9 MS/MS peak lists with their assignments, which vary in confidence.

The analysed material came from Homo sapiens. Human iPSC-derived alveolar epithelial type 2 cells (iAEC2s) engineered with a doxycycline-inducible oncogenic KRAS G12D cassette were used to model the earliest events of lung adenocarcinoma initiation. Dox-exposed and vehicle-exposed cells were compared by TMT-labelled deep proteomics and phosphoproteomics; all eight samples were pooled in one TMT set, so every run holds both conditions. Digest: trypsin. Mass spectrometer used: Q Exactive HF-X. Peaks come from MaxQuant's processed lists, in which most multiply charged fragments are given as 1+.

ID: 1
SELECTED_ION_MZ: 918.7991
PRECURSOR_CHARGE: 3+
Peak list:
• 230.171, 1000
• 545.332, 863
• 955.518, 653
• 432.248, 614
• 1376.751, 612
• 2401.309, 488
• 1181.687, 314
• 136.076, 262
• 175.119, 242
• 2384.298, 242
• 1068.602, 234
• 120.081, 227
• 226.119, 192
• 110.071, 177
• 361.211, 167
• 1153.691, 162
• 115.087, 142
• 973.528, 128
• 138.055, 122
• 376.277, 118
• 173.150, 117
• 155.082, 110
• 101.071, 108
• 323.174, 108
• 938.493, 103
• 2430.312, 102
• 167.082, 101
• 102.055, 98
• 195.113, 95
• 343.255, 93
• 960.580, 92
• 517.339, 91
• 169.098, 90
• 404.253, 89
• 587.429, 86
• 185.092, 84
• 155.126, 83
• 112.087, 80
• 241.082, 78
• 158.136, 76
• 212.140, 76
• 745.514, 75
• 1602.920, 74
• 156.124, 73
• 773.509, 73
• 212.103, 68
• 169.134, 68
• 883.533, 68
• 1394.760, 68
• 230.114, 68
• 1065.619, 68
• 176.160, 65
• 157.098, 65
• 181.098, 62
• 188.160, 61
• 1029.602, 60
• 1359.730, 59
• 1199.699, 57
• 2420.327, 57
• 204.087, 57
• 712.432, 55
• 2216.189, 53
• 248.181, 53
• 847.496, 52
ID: (tmt)-LS(ph)GSRQDLIPSYS(ph)LGSNK(tmt)GR picked at isotope +1
Reliability: 45%
Other candidates: (tmt)-LSGS(ph)RQDLIPSYS(ph)LGSNK(tmt)GR picked at isotope +1, 35%; (tmt)-LS(ph)GSRQDLIPS(ph)YSLGSNK(tmt)GR picked at isotope +1, 5%
Source protein: Kinesin-like protein KIF13B (KIF13B, Q9NQT8)
Fragment matches (top candidate): 101.071 = imm. Q, 112.087 = imm. R-NH3, 136.076 = imm. Y, 175.119 = y(1), 230.171 = intact tag, 343.255 = b(1), 712.432 = b(5)-H3PO4, 847.496 = y(6), 955.518 = b(7)-H3PO4, 960.580 = y(7), 1029.602 = y(8)-H3PO4, 1068.602 = b(8)-H3PO4, 1181.687 = b(9)-H3PO4, 1376.751 = y(11)-H3PO4, 1602.920 = y(13)-H3PO4

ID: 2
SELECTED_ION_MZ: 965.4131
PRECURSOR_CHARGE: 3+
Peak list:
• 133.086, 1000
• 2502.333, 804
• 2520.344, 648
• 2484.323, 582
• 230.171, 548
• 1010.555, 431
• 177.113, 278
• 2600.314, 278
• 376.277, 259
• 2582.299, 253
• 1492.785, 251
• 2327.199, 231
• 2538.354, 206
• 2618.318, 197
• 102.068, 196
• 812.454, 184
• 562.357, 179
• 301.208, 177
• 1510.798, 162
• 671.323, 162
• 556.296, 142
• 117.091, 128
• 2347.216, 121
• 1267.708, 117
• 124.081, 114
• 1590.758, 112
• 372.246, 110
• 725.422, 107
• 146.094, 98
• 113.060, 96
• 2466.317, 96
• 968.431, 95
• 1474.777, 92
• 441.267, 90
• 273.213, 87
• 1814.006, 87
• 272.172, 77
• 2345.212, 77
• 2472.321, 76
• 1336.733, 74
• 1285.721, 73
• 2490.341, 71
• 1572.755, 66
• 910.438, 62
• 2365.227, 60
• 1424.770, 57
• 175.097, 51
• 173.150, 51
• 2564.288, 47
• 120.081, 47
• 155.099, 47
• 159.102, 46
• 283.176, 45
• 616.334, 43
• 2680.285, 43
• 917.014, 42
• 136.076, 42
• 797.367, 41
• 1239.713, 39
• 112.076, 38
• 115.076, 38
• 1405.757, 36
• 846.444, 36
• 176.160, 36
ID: (tmt)-AAS(ph)DDGSLK(tmt)S(ph)S(ph)S(ph)PTSYWK(tmt)
Reliability: 65%
Other candidates: (tmt)-AAS(ph)DDGS(ph)LK(tmt)SS(ph)S(ph)PTSYWK(tmt), 10%; (tmt)-AAS(ph)DDGS(ph)LK(tmt)S(ph)SS(ph)PTSYWK(tmt), 10%
Source protein: Unconventional myosin-XVIIIa (MYO18A, Q92614)
Fragment matches (top candidate): 136.076 = imm. Y, 230.171 = intact tag, 273.213 = a(1), 301.208 = b(1), 372.246 = b(2), 376.277 = y(1), 441.267 = b(3)-H3PO4, 556.296 = b(4)-H3PO4, 562.357 = y(2), 671.323 = b(5)-H3PO4, 725.422 = y(3), 812.454 = y(4), 1010.555 = y(6), 1285.721 = b(9)-H3PO4

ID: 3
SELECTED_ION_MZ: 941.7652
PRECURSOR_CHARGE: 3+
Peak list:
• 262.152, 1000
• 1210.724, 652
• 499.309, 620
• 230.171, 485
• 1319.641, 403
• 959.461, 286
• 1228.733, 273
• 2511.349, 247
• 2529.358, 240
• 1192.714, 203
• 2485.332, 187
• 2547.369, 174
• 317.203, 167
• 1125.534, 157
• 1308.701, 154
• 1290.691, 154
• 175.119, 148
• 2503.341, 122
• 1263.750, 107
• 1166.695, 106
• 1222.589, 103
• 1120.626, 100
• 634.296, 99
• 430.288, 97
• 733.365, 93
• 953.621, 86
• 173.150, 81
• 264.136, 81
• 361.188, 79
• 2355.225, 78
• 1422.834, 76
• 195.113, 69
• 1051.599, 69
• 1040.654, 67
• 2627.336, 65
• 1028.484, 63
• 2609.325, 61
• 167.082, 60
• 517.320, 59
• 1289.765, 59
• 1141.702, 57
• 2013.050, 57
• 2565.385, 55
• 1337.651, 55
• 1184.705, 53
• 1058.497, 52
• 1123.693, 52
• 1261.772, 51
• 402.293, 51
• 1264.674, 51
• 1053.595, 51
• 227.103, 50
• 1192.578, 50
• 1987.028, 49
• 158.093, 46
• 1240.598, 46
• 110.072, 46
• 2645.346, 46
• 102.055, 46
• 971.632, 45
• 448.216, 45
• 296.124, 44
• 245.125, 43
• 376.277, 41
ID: (tmt)-SLS(ph)PK(tmt)STS(ph)PPPS(ph)PEVWADSR
Reliability: 55%
Other candidates: (tmt)-SLSPK(tmt)S(ph)TS(ph)PPPS(ph)PEVWADSR, 40%; (tmt)-SLSPK(tmt)ST(ph)S(ph)PPPS(ph)PEVWADSR, 5%
Source protein: Dematin (DMTN, Q08495)
Fragment matches (top candidate): 102.055 = imm. E, 158.093 = y(1)-NH3, 175.119 = y(1), 195.113 = int. PP, 227.103 = int. PE, 230.171 = intact tag, 245.125 = y(2)-NH3, 262.152 = y(2), 317.203 = b(1), 402.293 = a(2), 430.288 = b(2), 448.216 = y(4), 499.309 = b(3)-H3PO4, 634.296 = y(5), 733.365 = y(6), 953.621 = b(5)-H3PO4, 959.461 = y(8), 1028.484 = y(9)-H3PO4, 1040.654 = b(6)-H3PO4, 1051.599 = b(5), 1120.626 = b(6)-H2O, 1125.534 = y(10)-H3PO4, 1141.702 = b(7)-H3PO4, 1222.589 = y(11)-H3PO4, 1308.701 = b(8)-H3PO4, 1319.641 = y(12)-H3PO4

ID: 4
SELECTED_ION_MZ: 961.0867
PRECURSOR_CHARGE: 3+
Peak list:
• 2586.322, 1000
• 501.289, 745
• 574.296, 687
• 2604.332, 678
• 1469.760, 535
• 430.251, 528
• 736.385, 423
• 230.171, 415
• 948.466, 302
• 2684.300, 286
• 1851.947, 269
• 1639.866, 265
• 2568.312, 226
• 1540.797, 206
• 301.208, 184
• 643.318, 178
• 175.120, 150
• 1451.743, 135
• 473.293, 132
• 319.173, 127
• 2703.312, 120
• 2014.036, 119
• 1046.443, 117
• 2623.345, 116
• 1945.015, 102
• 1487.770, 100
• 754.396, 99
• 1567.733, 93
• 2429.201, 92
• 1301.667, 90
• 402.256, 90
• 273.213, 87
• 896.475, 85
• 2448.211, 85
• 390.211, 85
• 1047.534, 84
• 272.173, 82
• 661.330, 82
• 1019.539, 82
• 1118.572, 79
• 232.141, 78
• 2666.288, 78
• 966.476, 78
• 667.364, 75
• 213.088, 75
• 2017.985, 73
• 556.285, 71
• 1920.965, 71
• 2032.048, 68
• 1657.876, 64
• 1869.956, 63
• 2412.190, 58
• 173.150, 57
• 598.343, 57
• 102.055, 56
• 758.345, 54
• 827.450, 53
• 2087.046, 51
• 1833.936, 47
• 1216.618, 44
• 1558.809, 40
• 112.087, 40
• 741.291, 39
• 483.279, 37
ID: unidentified

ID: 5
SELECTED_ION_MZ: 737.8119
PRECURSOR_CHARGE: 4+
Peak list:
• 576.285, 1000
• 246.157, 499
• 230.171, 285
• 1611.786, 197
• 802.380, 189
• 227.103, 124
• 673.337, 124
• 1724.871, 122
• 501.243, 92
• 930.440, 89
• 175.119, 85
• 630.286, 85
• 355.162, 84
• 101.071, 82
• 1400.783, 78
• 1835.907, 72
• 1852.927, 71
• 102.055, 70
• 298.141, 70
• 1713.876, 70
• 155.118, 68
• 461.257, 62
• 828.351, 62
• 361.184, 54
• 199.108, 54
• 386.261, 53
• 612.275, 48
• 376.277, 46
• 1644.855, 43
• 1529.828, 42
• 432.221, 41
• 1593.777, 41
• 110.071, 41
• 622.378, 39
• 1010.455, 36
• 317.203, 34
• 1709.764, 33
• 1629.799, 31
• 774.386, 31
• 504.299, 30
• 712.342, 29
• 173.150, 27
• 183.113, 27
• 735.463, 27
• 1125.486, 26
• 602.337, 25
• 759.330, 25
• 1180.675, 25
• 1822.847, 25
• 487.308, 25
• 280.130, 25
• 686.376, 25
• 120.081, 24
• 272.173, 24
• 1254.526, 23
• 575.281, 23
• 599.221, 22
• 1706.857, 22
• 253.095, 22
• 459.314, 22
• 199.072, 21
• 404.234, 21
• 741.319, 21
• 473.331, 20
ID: (tmt)-SSGDPEQIK(tmt)EDS(ph)LS(ph)EES(ph)ADAR
Reliability: 98%
Modifications: a TMT 6/10/11-plex tag on the N-terminus, a TMT 6/10/11-plex tag on K9, phosphorylation on S12, phosphorylation on S14 and phosphorylation on S17; Precursor mass error: +0.2 ppm; Cleavages seen: 15 of 20; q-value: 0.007; Source protein: Serine/threonine-protein kinase RIO2 (RIOK2, Q9BVS4); Order taken from the database: I8-K9, S12-E16
Fragment matches: 101.071 = imm. Q, 102.055 = imm. E, 175.119 = y(1), 199.108 = int. PE-CO, 227.103 = int. PE, 230.171 = intact tag, 246.157 = y(2), 317.203 = b(1), 355.162 = int. PEQ, 361.184 = y(3), 404.234 = b(2), 432.221 = y(4), 459.314 = int. K(tmt)E-CO, 461.257 = b(3), 487.308 = int. K(tmt)E, 501.243 = y(5)-H3PO4, 576.285 = b(4), 599.221 = y(5), 602.337 = int. K(tmt)ED, 630.286 = y(6)-H3PO4, 673.337 = b(5), 759.330 = y(7)-H3PO4, 774.386 = a(6), 802.380 = b(6), 930.440 = b(7), 1400.783 = b(9), 1529.828 = b(10), 1644.855 = b(11), 1713.876 = b(12)-H3PO4

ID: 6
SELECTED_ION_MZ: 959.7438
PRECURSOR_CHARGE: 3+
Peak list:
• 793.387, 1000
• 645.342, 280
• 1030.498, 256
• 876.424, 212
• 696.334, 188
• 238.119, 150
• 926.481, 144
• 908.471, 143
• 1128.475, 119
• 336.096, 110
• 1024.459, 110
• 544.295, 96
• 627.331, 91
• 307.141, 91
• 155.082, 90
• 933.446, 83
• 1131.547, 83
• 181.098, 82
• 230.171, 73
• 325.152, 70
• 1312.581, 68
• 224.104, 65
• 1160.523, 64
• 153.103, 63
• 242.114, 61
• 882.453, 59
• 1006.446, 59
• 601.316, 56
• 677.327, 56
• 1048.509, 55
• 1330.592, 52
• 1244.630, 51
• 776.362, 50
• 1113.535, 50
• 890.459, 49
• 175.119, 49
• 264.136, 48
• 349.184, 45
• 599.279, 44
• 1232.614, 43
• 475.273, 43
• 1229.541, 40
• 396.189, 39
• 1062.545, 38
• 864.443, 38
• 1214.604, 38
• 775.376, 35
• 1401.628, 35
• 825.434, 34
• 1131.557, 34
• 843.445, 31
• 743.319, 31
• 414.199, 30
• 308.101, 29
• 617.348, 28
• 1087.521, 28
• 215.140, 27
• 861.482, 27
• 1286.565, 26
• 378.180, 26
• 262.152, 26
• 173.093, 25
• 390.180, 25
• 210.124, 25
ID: (tmt)-SGTST(ph)PTT(ph)PGSTAITPGT(ph)PPSYSSR
Reliability: 45%
Other candidates: (tmt)-SGTS(ph)TPTT(ph)PGSTAITPGT(ph)PPSYSSR, 40%
Source protein: Microtubule-associated protein 2 (MAP2, P11137)
Fragment matches (top candidate): 155.082 = int. PG, 173.093 = int. TA, 175.119 = y(1), 215.140 = int. IT, 224.104 = int. PGS-H2O, 230.171 = intact tag, 242.114 = int. PGS, 262.152 = y(2), 336.096 = int. T(ph)PG, 349.184 = y(3), 414.199 = int. PGSTA, 475.273 = b(3), 544.295 = b(4)-H2O, 599.279 = y(5), 645.342 = b(5)-H3PO4, 696.334 = y(6), 743.319 = b(5), 775.376 = y(7)-H2O, 776.362 = y(7)-NH3, 793.387 = y(7), 843.445 = b(7)-H3PO4, 876.424 = y(8)-H3PO4, 933.446 = y(9)-H3PO4, 1024.459 = b(8)-H3PO4, 1030.498 = y(10)-H3PO4, 1128.475 = y(10), 1131.547 = y(11)-H3PO4, 1244.630 = y(12)-H3PO4

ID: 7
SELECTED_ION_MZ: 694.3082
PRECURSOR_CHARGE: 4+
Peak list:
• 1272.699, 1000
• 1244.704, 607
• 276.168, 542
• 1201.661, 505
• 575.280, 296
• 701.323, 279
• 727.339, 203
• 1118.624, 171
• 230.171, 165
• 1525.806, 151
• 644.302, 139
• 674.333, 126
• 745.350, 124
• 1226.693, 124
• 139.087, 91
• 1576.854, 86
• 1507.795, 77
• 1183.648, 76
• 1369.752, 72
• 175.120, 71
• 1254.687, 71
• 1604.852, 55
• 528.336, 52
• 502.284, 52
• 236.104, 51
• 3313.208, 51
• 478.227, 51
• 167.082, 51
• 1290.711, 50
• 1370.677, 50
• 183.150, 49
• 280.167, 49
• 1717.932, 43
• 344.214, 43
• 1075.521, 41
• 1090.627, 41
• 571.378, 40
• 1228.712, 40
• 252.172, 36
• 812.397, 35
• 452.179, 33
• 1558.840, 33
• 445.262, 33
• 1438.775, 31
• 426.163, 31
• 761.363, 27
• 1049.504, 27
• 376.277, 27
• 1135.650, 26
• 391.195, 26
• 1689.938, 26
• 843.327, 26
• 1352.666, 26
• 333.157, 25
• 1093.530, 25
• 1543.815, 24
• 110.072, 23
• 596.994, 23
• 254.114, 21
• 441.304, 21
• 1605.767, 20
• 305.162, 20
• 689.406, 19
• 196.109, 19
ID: (tmt)-NTGGDSK(tmt)T(ph)APSS(ph)PLTS(ph)PSDTR
Reliability: 50%
Other candidates: (tmt)-NTGGDSK(tmt)T(ph)APS(ph)SPLTS(ph)PSDTR, 25%; (tmt)-NTGGDSK(tmt)TAPS(ph)S(ph)PLTS(ph)PSDTR, 15%
Source protein: Testis-expressed protein 2 (TEX2, Q8IWB9)
Fragment matches (top candidate): 175.120 = y(1), 230.171 = intact tag, 276.168 = y(2), 344.214 = b(1), 391.195 = y(3), 445.262 = b(2), 478.227 = y(4), 502.284 = b(3), 575.280 = y(5), 644.302 = y(6)-H3PO4, 674.333 = b(5), 745.350 = y(7)-H3PO4, 761.363 = b(6), 812.397 = b(12)-H3PO4++, 843.327 = y(7), 1090.627 = a(7), 1118.624 = b(7), 1201.661 = b(8)-H3PO4, 1272.699 = b(9)-H3PO4, 1352.666 = b(9)-H2O, 1369.752 = b(10)-H3PO4, 1370.677 = b(9)

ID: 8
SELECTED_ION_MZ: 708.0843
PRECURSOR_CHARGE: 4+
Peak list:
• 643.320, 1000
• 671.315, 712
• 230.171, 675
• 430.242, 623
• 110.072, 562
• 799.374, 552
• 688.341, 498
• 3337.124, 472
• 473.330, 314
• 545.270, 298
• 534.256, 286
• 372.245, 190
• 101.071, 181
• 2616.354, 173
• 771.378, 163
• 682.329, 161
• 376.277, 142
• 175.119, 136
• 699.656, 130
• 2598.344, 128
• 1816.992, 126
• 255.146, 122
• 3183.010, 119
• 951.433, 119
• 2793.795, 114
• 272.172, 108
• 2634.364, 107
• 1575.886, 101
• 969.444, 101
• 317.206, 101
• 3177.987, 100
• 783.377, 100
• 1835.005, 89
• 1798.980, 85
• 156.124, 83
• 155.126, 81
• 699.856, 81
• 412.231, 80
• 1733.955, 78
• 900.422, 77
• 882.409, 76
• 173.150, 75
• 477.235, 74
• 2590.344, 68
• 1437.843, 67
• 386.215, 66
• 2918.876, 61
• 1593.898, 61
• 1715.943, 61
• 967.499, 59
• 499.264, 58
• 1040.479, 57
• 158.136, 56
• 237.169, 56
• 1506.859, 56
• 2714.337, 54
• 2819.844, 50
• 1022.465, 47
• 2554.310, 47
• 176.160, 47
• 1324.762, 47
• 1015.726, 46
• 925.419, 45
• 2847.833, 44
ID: (tmt)-SC(cam)GHQTS(ph)AS(ph)SLK(tmt)ALTHN(deam)GTPR
Reliability: 90%
Modifications: a TMT 6/10/11-plex tag on the N-terminus, carbamidomethylation on C2, phosphorylation on S7, phosphorylation on S9, a TMT 6/10/11-plex tag on K12 and deamidation on N17; Precursor mass error: -0.1 ppm; Cleavages seen: 15 of 20; Source protein: Ras-related GTP-binding protein C (RRAGC, Q9HB90); Order taken from the database: S7-S10, A13-L14, G18-T19
Fragment matches: 101.071 = imm. Q, 110.072 = imm. H, 175.119 = y(1), 230.171 = intact tag, 255.146 = y(2)-NH3, 272.172 = y(2), 317.206 = b(1), 412.231 = y(4)-H2O, 430.242 = y(4), 477.235 = b(2), 534.256 = b(3), 545.270 = y(5), 643.320 = a(4), 671.315 = b(4), 682.329 = y(6), 771.378 = a(5), 783.377 = y(7), 799.374 = b(5), 882.409 = b(6)-H2O, 900.422 = b(6), 967.499 = y(9), 969.444 = b(7)-H3PO4, 1040.479 = b(8)-H3PO4, 1324.762 = y(10), 1437.843 = y(11), 1506.859 = y(12)-H2O, 1593.898 = y(13)-H3PO4

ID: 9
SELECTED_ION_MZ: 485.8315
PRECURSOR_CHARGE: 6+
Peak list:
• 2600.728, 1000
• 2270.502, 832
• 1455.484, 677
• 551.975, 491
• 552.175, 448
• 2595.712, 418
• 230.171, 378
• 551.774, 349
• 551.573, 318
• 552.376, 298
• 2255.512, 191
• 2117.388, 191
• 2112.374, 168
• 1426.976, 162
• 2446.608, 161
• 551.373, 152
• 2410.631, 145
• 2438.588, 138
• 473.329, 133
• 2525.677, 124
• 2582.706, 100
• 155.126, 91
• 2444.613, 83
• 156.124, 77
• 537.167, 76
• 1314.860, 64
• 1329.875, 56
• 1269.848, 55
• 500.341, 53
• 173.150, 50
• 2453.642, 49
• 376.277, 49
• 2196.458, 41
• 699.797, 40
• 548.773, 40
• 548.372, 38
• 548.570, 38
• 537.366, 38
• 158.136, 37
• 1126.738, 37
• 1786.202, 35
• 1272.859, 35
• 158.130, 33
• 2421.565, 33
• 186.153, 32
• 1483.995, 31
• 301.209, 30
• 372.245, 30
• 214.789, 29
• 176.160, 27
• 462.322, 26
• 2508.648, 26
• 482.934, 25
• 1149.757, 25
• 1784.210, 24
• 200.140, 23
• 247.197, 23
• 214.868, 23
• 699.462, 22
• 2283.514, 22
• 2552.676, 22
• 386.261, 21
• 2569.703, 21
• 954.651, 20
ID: AAK(tmt)PK(tmt)TAK(tmt)PK(tmt)AAK(tmt)PK(tmt)
Reliability: 90%
Modifications: a TMT 6/10/11-plex tag on K3, a TMT 6/10/11-plex tag on K5, a TMT 6/10/11-plex tag on K8, a TMT 6/10/11-plex tag on K10, a TMT 6/10/11-plex tag on K13 and a TMT 6/10/11-plex tag on K15; Precursor mass error: -1.4 ppm; Cleavages seen: 6 of 14; Source protein: Histone H1.4 (H1-4, P10412); Order taken from the database: A1-K3, P4-K5, T6-A7, P9-K13
Fragment matches: 230.171 = intact tag, 376.277 = y(1), 473.329 = y(2), 500.341 = b(3), 954.651 = b(5), 1126.738 = b(7), 1426.976 = y(7), 1455.484 = prec++, 1483.995 = b(8), 2410.631 = y(12)